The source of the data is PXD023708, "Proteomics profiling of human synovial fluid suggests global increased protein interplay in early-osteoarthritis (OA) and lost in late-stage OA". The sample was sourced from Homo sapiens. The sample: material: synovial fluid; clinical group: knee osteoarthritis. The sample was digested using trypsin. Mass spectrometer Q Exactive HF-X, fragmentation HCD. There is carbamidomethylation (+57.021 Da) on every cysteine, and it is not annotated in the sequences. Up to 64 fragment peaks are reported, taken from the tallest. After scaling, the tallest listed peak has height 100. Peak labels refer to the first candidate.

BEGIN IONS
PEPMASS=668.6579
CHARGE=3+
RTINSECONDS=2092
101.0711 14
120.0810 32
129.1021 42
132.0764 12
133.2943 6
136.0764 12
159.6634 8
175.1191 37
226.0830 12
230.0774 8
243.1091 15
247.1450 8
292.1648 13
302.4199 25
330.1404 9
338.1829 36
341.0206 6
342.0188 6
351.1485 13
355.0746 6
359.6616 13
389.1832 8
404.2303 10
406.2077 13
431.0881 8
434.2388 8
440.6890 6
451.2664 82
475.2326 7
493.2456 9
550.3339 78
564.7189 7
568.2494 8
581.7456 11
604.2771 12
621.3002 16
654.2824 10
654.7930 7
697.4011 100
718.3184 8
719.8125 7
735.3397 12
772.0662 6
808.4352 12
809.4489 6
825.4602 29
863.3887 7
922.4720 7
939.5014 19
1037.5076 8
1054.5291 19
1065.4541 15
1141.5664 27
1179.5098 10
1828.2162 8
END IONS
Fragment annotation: [(175.1191, "y_1 +R"), (338.1829, "y_2 +Y"), (451.2664, "y_3 +L"), (550.3339, "y_4 +V"), (697.4011, "y_5 +F"), (825.4602, "y_6 +Q"), (939.5014, "y_7 +N"), (1054.5291, "y_8 +N[Deamidated]"), (1141.5664, "y_9 +S"), (292.1648, "b_2 +KY"), (406.2077, "b_3 +N"), (493.2456, "b_4 +S"), (621.3002, "b_5 +Q"), (735.3397, "b_6 +N"), (863.3887, "b_7 +Q"), (1065.4541, "b_9 +SN[Deamidated]"), (1179.5098, "b_10 +N"), (654.2824, "b_11++ +Q"), (434.2388, "y_3-NH3"), (808.4352, "y_6-NH3"), (922.4720, "y_7-NH3"), (1037.5076, "y_8-NH3"), (389.1832, "b_3-NH3"), (475.2326, "b_4-H2O"), (604.2771, "b_5-NH3"), (718.3184, "b_6-NH3"), (359.6616, "b_6-NH3++"), (581.7456, "b_10-NH3++"), (230.0774, "N[Deamidated]N internal"), (243.1091, "QN internal"), (247.1450, "FV internal"), (330.1404, "NSQ internal"), (101.0711, "immonium Q"), (120.0810, "immonium F"), (136.0764, "immonium Y")]
Candidate: KYNSQNQSN[Deamidated]NQFVLYR (99%)
Mods: deamidation on N9
Mass error: +1.1 ppm
Bonds covered: 14 of 15
Taxon: Homo sapiens
Neutral mass: 2002.952 Da